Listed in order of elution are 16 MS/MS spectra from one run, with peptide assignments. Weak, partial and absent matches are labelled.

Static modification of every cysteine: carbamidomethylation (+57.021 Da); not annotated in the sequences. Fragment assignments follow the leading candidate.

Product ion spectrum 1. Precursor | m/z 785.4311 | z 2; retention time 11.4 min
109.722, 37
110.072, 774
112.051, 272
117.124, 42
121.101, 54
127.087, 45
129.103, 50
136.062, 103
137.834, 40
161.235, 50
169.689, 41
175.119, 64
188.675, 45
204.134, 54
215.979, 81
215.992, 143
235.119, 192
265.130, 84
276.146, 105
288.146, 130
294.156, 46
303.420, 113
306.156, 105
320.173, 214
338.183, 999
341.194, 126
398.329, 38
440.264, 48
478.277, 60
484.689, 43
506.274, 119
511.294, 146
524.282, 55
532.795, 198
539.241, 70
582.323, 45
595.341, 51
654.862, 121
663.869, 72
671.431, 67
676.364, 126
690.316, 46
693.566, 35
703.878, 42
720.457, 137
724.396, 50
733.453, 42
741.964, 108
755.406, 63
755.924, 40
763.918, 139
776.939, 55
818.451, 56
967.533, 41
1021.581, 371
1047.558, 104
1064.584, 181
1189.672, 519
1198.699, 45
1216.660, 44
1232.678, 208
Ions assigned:
m/z 110.072: H immonium
m/z 129.103: y1-H2O+
m/z 204.134: y2+
m/z 235.119: HP internal
m/z 294.156: VHG internal
m/z 306.156: HPA internal
m/z 320.173: b3-H2O+
m/z 338.183: b3+
m/z 341.194: y3+
m/z 440.264: y4+
m/z 478.277: a5+
m/z 506.274: b5+
m/z 524.282: y10-NH3++
m/z 532.795: y10++
m/z 676.364: y13-H2O++
m/z 967.533: y9+
m/z 1047.558: y10-NH3+
m/z 1064.584: y10+
m/z 1232.678: y12+
Possible identities:
  TVHPAPPASTK[+43.0058]VHGK, probability 0.35
Neutral mass: 1568.848 Da

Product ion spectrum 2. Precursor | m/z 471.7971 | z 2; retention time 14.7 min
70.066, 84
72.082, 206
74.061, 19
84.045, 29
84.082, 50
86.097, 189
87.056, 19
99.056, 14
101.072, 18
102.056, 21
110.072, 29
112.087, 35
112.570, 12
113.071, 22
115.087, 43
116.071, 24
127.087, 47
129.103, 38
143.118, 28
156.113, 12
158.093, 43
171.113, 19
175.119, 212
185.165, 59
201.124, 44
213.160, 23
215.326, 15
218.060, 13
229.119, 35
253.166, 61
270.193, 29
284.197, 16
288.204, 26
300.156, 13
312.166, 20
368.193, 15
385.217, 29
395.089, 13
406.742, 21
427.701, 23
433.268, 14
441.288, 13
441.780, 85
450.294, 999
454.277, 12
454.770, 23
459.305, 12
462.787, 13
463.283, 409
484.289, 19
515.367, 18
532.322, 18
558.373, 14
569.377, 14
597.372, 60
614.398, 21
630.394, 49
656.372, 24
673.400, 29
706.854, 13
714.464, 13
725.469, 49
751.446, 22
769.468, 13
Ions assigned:
m/z 72.082: V immonium
m/z 86.097: L/I immonium
m/z 112.087: R-NH3 immonium
m/z 158.093: y1-NH3+
m/z 175.119: y1+
m/z 253.166: b2-NH3+
m/z 270.193: b2+
m/z 368.193: b3-NH3+
m/z 385.217: b3+
m/z 406.742: y6-NH3++
m/z 459.305: y3+
m/z 462.787: prec-H2O++
m/z 463.283: prec-NH3++
m/z 484.289: b4+
m/z 558.373: y4+
m/z 569.377: a5+
m/z 597.372: b5+
m/z 656.372: y5-NH3+
m/z 673.400: y5+
m/z 751.446: b6-NH3+
Possible identities:
  LRDVLK[+43.0058]R, probability 0.90
Error: +2.8 ppm | Intensity explained: 40% | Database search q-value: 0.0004 | Neutral mass: 941.580 Da

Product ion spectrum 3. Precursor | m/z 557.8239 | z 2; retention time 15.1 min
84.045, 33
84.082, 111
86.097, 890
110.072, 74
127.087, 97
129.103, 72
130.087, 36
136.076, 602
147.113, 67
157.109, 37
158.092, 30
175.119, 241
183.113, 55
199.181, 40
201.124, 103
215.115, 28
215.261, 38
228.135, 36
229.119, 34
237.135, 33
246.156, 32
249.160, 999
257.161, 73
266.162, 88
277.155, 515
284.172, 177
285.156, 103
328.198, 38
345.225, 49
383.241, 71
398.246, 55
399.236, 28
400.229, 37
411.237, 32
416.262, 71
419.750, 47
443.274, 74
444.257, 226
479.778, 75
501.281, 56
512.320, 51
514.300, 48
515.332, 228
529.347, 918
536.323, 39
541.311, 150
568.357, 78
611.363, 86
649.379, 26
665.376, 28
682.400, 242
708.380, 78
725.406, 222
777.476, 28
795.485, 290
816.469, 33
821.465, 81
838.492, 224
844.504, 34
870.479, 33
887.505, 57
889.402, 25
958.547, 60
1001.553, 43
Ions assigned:
m/z 84.082: K-NH3 immonium
m/z 86.097: L/I immonium
m/z 110.072: H immonium
m/z 129.103: y1-H2O+
m/z 130.087: y1-NH3+
m/z 136.076: Y immonium
m/z 147.113: y1+
m/z 228.135: IN internal
m/z 237.135: VH internal
m/z 249.160: a2+
m/z 266.162: y2-H2O+
m/z 277.155: b2+
m/z 284.172: y2+
m/z 285.156: ING internal
m/z 328.198: GK[+43.0058]V internal
m/z 383.241: y3+
m/z 411.237: y7-NH3++
m/z 419.750: y7++
m/z 501.281: y8++
m/z 611.363: y5+
m/z 708.380: y6-NH3+
m/z 725.406: y6+
m/z 821.465: y7-NH3+
m/z 838.492: y7+
m/z 1001.553: y8+
Possible identities:
  IYINGK[+43.0058]VHK, probability 0.85
Error: +3.4 ppm | Intensity explained: 56% | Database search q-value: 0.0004 | Neutral mass: 1113.633 Da

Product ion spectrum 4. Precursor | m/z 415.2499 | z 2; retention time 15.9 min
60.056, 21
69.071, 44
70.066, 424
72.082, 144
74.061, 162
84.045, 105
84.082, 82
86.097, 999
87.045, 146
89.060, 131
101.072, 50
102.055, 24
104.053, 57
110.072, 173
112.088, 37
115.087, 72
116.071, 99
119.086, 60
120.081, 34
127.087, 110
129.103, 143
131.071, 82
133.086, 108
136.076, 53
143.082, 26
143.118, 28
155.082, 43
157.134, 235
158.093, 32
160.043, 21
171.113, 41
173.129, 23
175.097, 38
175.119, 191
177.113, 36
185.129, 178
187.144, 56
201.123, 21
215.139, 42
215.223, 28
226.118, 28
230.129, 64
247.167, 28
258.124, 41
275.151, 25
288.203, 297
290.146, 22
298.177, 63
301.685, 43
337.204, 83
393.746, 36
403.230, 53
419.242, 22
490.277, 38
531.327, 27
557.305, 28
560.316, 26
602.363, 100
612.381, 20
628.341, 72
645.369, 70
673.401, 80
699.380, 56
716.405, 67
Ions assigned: none made
Possible identities: not identified
Neutral mass: 828.485 Da

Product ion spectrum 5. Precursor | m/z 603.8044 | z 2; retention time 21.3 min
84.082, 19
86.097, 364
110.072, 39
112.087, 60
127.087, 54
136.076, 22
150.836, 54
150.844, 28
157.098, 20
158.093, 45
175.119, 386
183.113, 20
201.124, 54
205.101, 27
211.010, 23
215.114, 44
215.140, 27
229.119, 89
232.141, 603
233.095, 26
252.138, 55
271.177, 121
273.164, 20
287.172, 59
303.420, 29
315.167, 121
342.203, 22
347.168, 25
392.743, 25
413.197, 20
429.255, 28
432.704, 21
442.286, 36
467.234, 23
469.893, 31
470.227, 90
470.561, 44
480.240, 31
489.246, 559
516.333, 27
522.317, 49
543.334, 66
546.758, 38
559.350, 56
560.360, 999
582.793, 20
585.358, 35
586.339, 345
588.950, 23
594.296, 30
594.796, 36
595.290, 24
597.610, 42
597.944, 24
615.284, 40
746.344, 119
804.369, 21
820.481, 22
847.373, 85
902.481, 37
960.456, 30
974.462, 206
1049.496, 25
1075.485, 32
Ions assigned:
m/z 86.097: L/I immonium
m/z 112.087: R-NH3 immonium
m/z 158.093: y1-NH3+
m/z 175.119: y1+
m/z 201.124: a2+
m/z 205.101: TM-CO internal
m/z 215.114: y2-NH3+
m/z 215.140: LT internal
m/z 229.119: b2+
m/z 232.141: y2+
m/z 233.095: TM internal
m/z 342.203: b3+
m/z 347.168: y3+
m/z 432.704: y7++
m/z 480.240: y8-H2O++
m/z 489.246: y8++
m/z 546.758: y9++
m/z 594.296: prec-H2O++
m/z 594.796: prec-H2O++ isotope
m/z 615.284: y5-NH3+
m/z 847.373: y7-NH3+
m/z 960.456: y8-NH3+
m/z 974.462: b8+
m/z 1075.485: y9-NH3+
Possible identities:
  LDLTMERDGR with an M+1 precursor, probability 0.99
Intensity explained: 50% | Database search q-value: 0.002 | Neutral mass: 1205.594 Da (M+1 peak)

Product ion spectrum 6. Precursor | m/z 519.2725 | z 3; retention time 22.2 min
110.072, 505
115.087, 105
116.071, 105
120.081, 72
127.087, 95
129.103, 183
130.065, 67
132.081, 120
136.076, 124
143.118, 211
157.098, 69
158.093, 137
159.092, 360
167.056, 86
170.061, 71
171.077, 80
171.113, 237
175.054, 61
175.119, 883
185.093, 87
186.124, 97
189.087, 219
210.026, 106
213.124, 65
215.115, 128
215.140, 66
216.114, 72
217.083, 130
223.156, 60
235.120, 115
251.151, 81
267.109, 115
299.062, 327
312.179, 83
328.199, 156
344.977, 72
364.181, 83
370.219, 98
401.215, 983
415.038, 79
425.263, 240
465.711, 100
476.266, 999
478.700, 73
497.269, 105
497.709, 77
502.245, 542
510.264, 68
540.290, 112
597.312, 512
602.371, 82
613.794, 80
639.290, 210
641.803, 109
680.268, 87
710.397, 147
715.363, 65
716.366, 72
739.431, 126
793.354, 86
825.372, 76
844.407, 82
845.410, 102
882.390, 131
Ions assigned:
m/z 110.072: H immonium
m/z 158.093: y1-NH3+
m/z 175.119: y1+
m/z 189.087: a2+
m/z 217.083: b2+
m/z 312.179: y2+
m/z 425.263: y3+
m/z 540.290: y4+
m/z 597.312: y5+
m/z 710.397: y6+
m/z 715.363: b7+
m/z 716.366: b7+ isotope
m/z 844.407: b8+
m/z 845.410: b8+ isotope
Possible identities:
  SEGKELAEIGDLHR with an M+2 precursor, probability 0.99
Intensity explained: 30% | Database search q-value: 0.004 | Neutral mass: 1554.796 Da (M+2 peak)

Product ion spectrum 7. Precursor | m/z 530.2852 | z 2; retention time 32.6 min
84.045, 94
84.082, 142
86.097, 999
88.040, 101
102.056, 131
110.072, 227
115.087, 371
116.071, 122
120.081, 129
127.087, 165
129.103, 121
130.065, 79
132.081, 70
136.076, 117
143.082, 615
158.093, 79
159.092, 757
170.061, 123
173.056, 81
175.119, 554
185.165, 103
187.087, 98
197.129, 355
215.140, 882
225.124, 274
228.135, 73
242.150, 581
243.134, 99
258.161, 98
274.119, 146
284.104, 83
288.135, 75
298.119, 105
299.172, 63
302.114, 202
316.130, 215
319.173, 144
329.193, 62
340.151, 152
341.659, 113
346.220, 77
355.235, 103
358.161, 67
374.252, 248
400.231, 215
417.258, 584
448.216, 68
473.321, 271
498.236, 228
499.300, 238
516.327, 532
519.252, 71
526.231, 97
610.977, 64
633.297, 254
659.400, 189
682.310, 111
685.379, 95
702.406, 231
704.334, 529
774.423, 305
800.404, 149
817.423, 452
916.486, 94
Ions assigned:
m/z 84.045: E-H2O immonium
m/z 86.097: L/I immonium
m/z 88.040: D immonium
m/z 102.056: a1+
m/z 158.093: y1-NH3+
m/z 159.092: W immonium
m/z 175.119: y1+
m/z 215.140: a2+
m/z 225.124: b2-H2O+
m/z 243.134: b2+
m/z 274.119: DW-CO internal
m/z 302.114: DW internal
m/z 329.193: y2-NH3+
m/z 340.151: b3-H2O+
m/z 346.220: y2+
m/z 358.161: b3+
m/z 400.231: y3-NH3+
m/z 417.258: y3+
m/z 499.300: y4-NH3+
m/z 516.327: y4+
m/z 526.231: b4-H2O+
m/z 685.379: y5-NH3+
m/z 702.406: y5+
m/z 800.404: y6-NH3+
Possible identities:
  ELDWVAK[+43.0058]R, probability 0.90
Error: +4.7 ppm | Intensity explained: 48% | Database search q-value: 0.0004 | Neutral mass: 1058.556 Da

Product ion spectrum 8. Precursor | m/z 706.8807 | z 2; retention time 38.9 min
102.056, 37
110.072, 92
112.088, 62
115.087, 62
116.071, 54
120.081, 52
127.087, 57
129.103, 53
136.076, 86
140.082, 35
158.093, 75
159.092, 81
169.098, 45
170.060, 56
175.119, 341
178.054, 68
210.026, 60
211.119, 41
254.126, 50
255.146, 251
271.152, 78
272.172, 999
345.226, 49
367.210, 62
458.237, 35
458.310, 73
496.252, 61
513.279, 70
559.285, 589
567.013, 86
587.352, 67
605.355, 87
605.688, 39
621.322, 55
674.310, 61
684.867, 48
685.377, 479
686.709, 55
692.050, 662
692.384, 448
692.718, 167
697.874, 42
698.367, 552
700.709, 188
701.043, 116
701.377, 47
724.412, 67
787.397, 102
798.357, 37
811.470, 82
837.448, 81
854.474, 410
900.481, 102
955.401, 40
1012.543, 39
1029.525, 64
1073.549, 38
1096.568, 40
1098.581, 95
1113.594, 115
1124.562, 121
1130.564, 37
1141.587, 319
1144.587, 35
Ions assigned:
m/z 102.056: E immonium
m/z 112.088: R-NH3 immonium
m/z 158.093: y1-NH3+
m/z 175.119: y1+
m/z 254.126: b2-NH3+
m/z 255.146: y2-NH3+
m/z 271.152: b2+
m/z 272.172: y2+
m/z 367.210: b3-NH3+
m/z 458.237: y4+
m/z 496.252: b4-NH3+
m/z 513.279: b4+
m/z 559.285: y5+
m/z 674.310: y6+
m/z 697.874: prec-H2O++
m/z 698.367: prec-NH3++
m/z 787.397: y7+
m/z 837.448: b7-NH3+
m/z 854.474: b7+
m/z 900.481: y8+
m/z 1012.543: b9+
m/z 1029.525: y9+
m/z 1113.594: a10+
m/z 1124.562: b10-NH3+
m/z 1141.587: b10+
Possible identities:
  [+43.0058]-ARLEILDTGEPR, probability 0.85
Error: +3.5 ppm | Intensity explained: 54% | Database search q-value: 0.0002 | Neutral mass: 1411.747 Da

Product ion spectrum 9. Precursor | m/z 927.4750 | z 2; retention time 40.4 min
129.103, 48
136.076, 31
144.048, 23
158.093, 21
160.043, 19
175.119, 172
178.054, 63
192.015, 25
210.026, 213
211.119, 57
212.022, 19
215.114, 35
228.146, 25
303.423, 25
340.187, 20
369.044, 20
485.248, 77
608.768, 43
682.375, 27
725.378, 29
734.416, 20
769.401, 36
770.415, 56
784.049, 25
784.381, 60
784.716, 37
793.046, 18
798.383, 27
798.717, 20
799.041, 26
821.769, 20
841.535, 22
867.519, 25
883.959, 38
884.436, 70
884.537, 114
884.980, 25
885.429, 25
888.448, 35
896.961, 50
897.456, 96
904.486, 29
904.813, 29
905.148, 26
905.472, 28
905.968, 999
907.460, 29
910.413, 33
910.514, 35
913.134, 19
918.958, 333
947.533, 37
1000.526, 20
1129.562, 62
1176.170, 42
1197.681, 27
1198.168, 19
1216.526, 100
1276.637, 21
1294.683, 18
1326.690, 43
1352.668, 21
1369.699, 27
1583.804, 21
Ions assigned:
m/z 158.093: y1-NH3+
m/z 175.119: y1+
m/z 211.119: b2-NH3+
m/z 228.146: b2+
m/z 485.248: b5+
m/z 725.378: y5+
m/z 918.958: prec-NH3++
m/z 1000.526: b10+
m/z 1129.562: b11+
m/z 1276.637: b12+
m/z 1352.668: y11-NH3+
m/z 1369.699: y11+
Possible identities:
  ARAGEGPTFLEFK[+43.0058]TMR, probability 0.40
Neutral mass: 1852.935 Da

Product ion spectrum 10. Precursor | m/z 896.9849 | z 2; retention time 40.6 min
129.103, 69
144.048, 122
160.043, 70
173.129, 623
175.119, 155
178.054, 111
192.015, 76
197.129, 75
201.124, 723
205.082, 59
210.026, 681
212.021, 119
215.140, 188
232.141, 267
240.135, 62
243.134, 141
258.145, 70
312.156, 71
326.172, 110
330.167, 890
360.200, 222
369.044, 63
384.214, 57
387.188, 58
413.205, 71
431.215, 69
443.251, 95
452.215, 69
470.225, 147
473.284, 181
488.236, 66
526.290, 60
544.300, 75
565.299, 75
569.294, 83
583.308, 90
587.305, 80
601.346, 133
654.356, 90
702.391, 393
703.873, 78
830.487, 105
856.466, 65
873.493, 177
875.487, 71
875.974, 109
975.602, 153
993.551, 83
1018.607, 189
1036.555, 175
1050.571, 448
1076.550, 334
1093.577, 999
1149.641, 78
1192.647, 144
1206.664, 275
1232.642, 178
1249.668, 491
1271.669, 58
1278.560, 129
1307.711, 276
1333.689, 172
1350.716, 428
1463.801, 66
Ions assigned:
m/z 173.129: a2+
m/z 175.119: y1+
m/z 197.129: IT-H2O internal
m/z 201.124: b2+
m/z 215.140: IT internal
m/z 232.141: y2+
m/z 240.135: TGV-H2O internal
m/z 243.134: LE internal
m/z 258.145: TGV internal
m/z 312.156: b3-H2O+
m/z 330.167: b3+
m/z 360.200: y3+
m/z 443.251: b4+
m/z 473.284: y4+
m/z 526.290: b5-H2O+
m/z 544.300: b5+
m/z 583.308: b6-H2O+
m/z 601.346: y5+
m/z 702.391: y6+
m/z 856.466: y7-NH3+
m/z 873.493: y7+
m/z 1036.555: y8+
m/z 1076.550: y9-NH3+
m/z 1093.577: y9+
m/z 1192.647: y10+
m/z 1232.642: y11-NH3+
m/z 1249.668: y11+
m/z 1333.689: y12-NH3+
m/z 1350.716: y12+
m/z 1463.801: y13+
Possible identities:
  SLEITGVGYK[+43.0058]TQLQGR, probability 0.90
Error: +4.1 ppm | Intensity explained: 64% | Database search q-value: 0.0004 | Neutral mass: 1791.955 Da

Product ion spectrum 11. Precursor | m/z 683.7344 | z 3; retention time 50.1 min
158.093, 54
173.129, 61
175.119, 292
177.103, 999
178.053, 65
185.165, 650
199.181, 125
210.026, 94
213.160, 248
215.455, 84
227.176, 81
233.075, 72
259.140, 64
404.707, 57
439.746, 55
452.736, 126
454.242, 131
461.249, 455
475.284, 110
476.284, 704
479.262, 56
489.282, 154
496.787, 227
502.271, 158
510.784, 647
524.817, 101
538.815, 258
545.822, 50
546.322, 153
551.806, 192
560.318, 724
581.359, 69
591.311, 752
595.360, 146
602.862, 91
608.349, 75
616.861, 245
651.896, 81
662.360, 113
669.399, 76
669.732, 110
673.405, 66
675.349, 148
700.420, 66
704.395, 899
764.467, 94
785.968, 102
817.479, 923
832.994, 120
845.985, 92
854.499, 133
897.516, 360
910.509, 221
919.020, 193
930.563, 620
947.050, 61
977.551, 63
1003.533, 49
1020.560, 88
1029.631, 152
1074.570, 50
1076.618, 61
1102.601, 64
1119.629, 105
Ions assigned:
m/z 158.093: y1-NH3+
m/z 175.119: y1+
m/z 185.165: a2+
m/z 199.181: IL-CO internal
m/z 213.160: b2+
m/z 227.176: IL internal
m/z 259.140: y2-NH3+
m/z 452.736: b7-NH3++
m/z 461.249: b7++
m/z 476.284: y4+
m/z 479.262: b4+
m/z 502.271: b8-NH3++
m/z 510.784: b8++
m/z 551.806: b9-NH3++
m/z 560.318: b9++
m/z 591.311: y5+
m/z 608.349: b10-NH3++
m/z 616.861: b10++
m/z 673.405: b11++
m/z 700.420: y12++
m/z 704.395: y6+
m/z 785.968: y13++
m/z 817.479: y7+
m/z 845.985: y14-NH3++
m/z 854.499: y14++
m/z 910.509: y15-NH3++
m/z 919.020: y15++
m/z 930.563: y8+
m/z 1003.533: b8-NH3+
m/z 1020.560: b8+
m/z 1029.631: y9+
m/z 1102.601: b9-NH3+
m/z 1119.629: b9+
Possible identities:
  LVEHK[+43.0058]RDVVILLDSITR, probability 0.90
Error: +3.5 ppm | Intensity explained: 69% | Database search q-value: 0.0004 | Neutral mass: 2048.181 Da

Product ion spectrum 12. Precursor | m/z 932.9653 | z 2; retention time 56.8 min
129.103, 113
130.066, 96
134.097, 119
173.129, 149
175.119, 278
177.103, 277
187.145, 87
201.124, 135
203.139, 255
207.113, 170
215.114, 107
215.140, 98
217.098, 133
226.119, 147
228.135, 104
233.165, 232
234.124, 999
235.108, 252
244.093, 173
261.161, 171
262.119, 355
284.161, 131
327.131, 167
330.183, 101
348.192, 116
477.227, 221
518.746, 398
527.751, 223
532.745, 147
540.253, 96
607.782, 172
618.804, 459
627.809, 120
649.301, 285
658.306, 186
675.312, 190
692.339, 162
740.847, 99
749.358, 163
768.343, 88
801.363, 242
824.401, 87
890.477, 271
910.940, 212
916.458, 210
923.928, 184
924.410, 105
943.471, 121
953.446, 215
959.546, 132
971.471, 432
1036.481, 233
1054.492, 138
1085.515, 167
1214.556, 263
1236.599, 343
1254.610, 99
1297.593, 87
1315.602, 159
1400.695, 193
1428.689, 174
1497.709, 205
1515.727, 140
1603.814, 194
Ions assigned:
m/z 203.139: y2+
m/z 234.124: a2+
m/z 262.119: b2+
m/z 330.183: LSF-H2O internal
m/z 348.192: LSF internal
m/z 540.253: PGRND internal
m/z 607.782: b11++
m/z 649.301: b12-H2O++
m/z 658.306: b12++
m/z 749.358: b14-H2O++
m/z 801.363: b7+
m/z 943.471: a9+
m/z 971.471: b9+
m/z 1085.515: b10+
m/z 1214.556: b11+
m/z 1297.593: b12-H2O+
m/z 1315.602: b12+
m/z 1400.695: a13+
m/z 1428.689: b13+
m/z 1497.709: b14-H2O+
m/z 1515.727: b14+
m/z 1603.814: y15+
Possible identities:
  NFPGRNDGINETLSFLA, probability 0.99
Error: +2.4 ppm | Intensity explained: 41% | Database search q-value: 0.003 | Neutral mass: 1863.916 Da

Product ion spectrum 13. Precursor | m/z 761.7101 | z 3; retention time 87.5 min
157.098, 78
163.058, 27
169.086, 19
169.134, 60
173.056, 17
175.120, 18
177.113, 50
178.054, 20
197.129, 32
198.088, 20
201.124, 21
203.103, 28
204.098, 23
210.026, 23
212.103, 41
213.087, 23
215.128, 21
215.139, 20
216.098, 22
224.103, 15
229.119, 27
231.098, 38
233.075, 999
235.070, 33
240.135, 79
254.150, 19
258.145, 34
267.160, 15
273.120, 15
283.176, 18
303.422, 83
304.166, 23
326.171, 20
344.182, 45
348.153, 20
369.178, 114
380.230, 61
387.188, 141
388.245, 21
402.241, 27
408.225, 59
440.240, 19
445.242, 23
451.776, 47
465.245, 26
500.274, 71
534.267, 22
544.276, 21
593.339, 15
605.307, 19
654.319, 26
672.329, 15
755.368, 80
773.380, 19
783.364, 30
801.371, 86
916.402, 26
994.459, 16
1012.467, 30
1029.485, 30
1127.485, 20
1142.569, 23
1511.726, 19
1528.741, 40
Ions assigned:
m/z 157.098: b1+
m/z 198.088: GSA-H2O internal
m/z 204.098: y3+
m/z 212.103: PGG internal
m/z 216.098: GSA internal
m/z 240.135: b2-H2O+
m/z 254.150: GPV internal
m/z 258.145: b2+
m/z 273.120: y4-H2O+
m/z 326.171: LDP internal
m/z 344.182: TEL internal
m/z 348.153: y5+
m/z 369.178: b3-H2O+
m/z 387.188: b3+
m/z 408.225: PGGPV internal
m/z 440.240: PWR internal
m/z 465.245: PGGPVG internal
m/z 500.274: b4+
m/z 544.276: y7+
m/z 672.329: PWRMT internal
m/z 755.368: y10+
m/z 801.371: PWRMTE internal
m/z 1511.726: b12-NH3+
m/z 1528.741: b12+
Possible identities:
  [+43.0058]-LTELLDPWRMTEPGGPVGSAGG, probability 0.40
Neutral mass: 2282.108 Da

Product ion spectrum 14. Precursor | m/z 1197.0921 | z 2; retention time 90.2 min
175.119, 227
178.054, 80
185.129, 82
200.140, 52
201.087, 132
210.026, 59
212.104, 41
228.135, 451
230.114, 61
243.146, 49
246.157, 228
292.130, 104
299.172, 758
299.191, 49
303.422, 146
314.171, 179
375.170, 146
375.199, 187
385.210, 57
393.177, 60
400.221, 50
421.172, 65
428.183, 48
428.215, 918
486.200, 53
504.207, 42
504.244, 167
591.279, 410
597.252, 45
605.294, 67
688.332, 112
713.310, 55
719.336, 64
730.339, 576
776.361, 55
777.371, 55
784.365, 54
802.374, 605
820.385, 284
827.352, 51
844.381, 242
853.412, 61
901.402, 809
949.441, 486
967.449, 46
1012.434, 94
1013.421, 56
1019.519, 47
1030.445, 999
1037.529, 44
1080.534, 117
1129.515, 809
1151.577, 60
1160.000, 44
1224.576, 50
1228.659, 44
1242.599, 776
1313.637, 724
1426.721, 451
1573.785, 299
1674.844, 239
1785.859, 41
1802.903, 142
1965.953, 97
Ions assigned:
m/z 175.119: y1+
m/z 185.129: LA internal
m/z 200.140: a2+
m/z 201.087: AE internal
m/z 212.104: NP internal
m/z 228.135: b2+
m/z 230.114: QT internal
m/z 246.157: y2+
m/z 292.130: YQ internal
m/z 299.172: b3+
m/z 314.171: LAE internal
m/z 375.170: YQT-H2O internal
m/z 375.199: y3+
m/z 393.177: YQT internal
m/z 400.221: a4+
m/z 421.172: EYQ internal
m/z 428.215: b4+
m/z 504.244: y4+
m/z 591.279: b5+
m/z 713.310: y6-NH3+
m/z 719.336: b6+
m/z 730.339: y6+
m/z 802.374: b7-H2O+
m/z 820.385: b7+
m/z 827.352: y7-NH3+
m/z 844.381: y7+
m/z 901.402: y8+
m/z 949.441: b8-H2O+
m/z 967.449: b8+
m/z 1012.434: y9-H2O+
m/z 1013.421: y9-NH3+
m/z 1030.445: y9+
m/z 1080.534: b9+
m/z 1129.515: y10+
m/z 1151.577: b10+
m/z 1242.599: y11+
m/z 1313.637: y12+
m/z 1426.721: y13+
m/z 1573.785: y14+
m/z 1674.844: y15+
m/z 1785.859: y16-NH3+
m/z 1802.903: y16+
m/z 1965.953: y17+
Possible identities:
  [+43.0058]-ALAEYQTFLALVEGNPEEEAR, probability 0.90
Error: +6.3 ppm | Intensity explained: 91% | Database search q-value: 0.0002 | Neutral mass: 2392.170 Da

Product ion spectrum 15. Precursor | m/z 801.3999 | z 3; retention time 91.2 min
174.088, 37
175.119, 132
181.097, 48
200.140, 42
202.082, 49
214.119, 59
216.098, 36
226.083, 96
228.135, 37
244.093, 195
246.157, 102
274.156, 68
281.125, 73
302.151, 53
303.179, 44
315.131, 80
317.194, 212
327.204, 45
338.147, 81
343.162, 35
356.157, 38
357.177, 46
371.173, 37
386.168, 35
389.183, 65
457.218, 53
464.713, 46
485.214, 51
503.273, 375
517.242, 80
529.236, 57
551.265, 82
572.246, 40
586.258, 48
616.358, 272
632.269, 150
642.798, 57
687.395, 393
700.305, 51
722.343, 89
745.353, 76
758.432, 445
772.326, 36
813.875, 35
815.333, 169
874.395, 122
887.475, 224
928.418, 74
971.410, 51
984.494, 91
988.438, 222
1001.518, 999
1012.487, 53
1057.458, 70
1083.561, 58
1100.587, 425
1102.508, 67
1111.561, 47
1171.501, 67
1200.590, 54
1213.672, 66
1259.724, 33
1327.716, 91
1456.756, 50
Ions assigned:
m/z 174.088: a2+
m/z 175.119: y1+
m/z 200.140: NL-CO internal
m/z 202.082: b2+
m/z 214.119: VN internal
m/z 216.098: SGA internal
m/z 226.083: EN-H2O internal
m/z 228.135: NL internal
m/z 244.093: EN internal
m/z 246.157: y2+
m/z 281.125: b3-H2O+
m/z 302.151: PGF internal
m/z 315.131: NEA internal
m/z 317.194: y3+
m/z 327.204: NLV internal
m/z 338.147: b4-H2O+
m/z 343.162: VNE internal
m/z 356.157: b4+
m/z 357.177: LEN internal
m/z 386.168: NEAA internal
m/z 389.183: PGFS internal
m/z 485.214: b5-H2O+
m/z 503.273: y4+
m/z 517.242: PGFSGA internal
m/z 572.246: b6-H2O+
m/z 616.358: y5+
m/z 687.395: y6+
m/z 700.305: b8-H2O+
m/z 758.432: y7+
m/z 815.333: b9-H2O+
m/z 887.475: y8+
m/z 928.418: b10-H2O+
m/z 984.494: y9-NH3+
m/z 1001.518: y9+
m/z 1057.458: b11-H2O+
m/z 1083.561: y10-NH3+
m/z 1100.587: y10+
m/z 1171.501: b12-H2O+
m/z 1213.672: y11+
m/z 1327.716: y12+
m/z 1456.756: y13+
Possible identities:
  [+43.0058]-GTPGFSGADLENLVNEAALWAAR, probability 0.70
Neutral mass: 2401.178 Da

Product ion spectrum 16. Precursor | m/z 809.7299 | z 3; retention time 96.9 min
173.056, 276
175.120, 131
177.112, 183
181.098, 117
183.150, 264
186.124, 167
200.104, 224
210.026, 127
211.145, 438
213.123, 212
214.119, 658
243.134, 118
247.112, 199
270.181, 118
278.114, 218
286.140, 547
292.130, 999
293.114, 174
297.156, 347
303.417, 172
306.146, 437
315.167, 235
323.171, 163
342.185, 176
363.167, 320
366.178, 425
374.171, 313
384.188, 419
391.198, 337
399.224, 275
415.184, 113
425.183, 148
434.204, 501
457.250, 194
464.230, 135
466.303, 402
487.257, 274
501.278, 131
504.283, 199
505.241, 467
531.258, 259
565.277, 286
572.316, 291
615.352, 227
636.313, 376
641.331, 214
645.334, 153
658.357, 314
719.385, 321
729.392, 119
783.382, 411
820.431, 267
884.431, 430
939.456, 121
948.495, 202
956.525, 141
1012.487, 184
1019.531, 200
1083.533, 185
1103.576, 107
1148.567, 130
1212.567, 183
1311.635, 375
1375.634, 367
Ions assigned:
m/z 175.120: y1+
m/z 186.124: a2+
m/z 214.119: b2+
m/z 297.156: b3-H2O+
m/z 315.167: b3+
m/z 384.188: b4-H2O+
m/z 391.198: YNL internal
m/z 425.183: FYN internal
m/z 434.204: y8-NH3++
m/z 464.230: y4+
m/z 501.278: y5-CH4SO+
m/z 504.283: YNLI internal
m/z 531.258: b5-H2O+
m/z 565.277: y5+
m/z 572.316: y6-CH4SO+
m/z 636.313: y6+
m/z 719.385: y7-CH4SO+
m/z 783.382: y7+
m/z 820.431: y8-CH4SO+
m/z 884.431: y8+
m/z 939.456: b8+
m/z 948.495: y9-CH4SO+
m/z 1012.487: y9+
m/z 1019.531: y10-CH4SO+
m/z 1083.533: y10+
m/z 1148.567: y11-CH4SO+
m/z 1212.567: y11+
m/z 1311.635: y12-CH4SO+
m/z 1375.634: y12+
Possible identities:
  [+43.0058]-AVTSFYNLIYEAQTFATAM[+15.9949]AR, probability 0.85
Error: +4.2 ppm | Intensity explained: 46% | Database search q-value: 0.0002 | Neutral mass: 2426.168 Da

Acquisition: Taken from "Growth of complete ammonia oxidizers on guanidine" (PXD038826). The sample was sourced from Candidatus Nitrospira inopinata. Protease used: trypsin. Fragmentation by HCD; spectra measured on Q Exactive HF.